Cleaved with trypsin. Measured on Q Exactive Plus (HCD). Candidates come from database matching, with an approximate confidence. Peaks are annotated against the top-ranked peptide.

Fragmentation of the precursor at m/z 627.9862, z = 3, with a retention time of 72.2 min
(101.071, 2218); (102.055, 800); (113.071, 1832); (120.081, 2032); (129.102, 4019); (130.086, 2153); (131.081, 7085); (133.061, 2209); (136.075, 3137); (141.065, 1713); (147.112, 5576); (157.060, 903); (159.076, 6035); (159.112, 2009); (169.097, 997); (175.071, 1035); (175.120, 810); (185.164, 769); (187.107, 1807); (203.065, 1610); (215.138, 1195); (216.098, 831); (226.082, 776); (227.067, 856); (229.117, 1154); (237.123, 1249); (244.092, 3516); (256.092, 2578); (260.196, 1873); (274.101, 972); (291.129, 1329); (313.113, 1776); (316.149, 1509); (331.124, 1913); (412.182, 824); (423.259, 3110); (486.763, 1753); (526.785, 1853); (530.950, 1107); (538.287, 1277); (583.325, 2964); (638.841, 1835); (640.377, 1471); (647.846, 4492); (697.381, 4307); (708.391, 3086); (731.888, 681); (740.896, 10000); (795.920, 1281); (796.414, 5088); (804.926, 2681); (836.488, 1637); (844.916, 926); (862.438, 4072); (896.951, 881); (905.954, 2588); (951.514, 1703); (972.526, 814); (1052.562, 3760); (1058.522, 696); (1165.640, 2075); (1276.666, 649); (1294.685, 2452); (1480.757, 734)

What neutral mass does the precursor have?
Result 1880.937 Da; calc: (m/z − 1.00728) × 3.

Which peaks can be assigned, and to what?
y1 at 147.112; y2 at 260.196; y3 at 423.259; y4 at 538.287; y6 at 708.391; y7 at 836.488; y8 at 951.514; y9 at 1052.562; y9++ at 526.785; y10 at 1165.640; y10++ at 583.325; y11 at 1294.685; y11++ at 647.846; y12++ at 697.381; y13++ at 740.896; y14++ at 804.926; y15++ at 862.438; y16++ at 905.954; b2 at 159.076; b3 at 274.101; y1-H2O at 129.102; y1-NH3 at 130.086; y11-H2O at 1276.666; y11-H2O++ at 638.841; y13-H2O++ at 731.888; y14-H2O++ at 795.920; y14-NH3++ at 796.414; y16-H2O++ at 896.951; b2-H2O at 141.065; b3-H2O at 256.092; a2 at 131.081; int SV-CO at 159.112; int SV-H2O at 169.097; int SD-CO at 175.071; int SV at 187.107; int SD at 203.065; int LT at 215.138; int QS at 216.098; int VE at 229.117; int DQ at 244.092; int SDQ-H2O at 313.113; int SVE at 316.149; int SDQ at 331.124; imm. Q at 101.071; imm. E at 102.055; imm. Y at 136.075

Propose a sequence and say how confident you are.
ASDQSVELTDKGIDYLK - almost certain, 99%

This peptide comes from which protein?
Mitochondrial Rho GTPase (AXG93_4530s1130, A0A176VVL6), residues 297 to 313.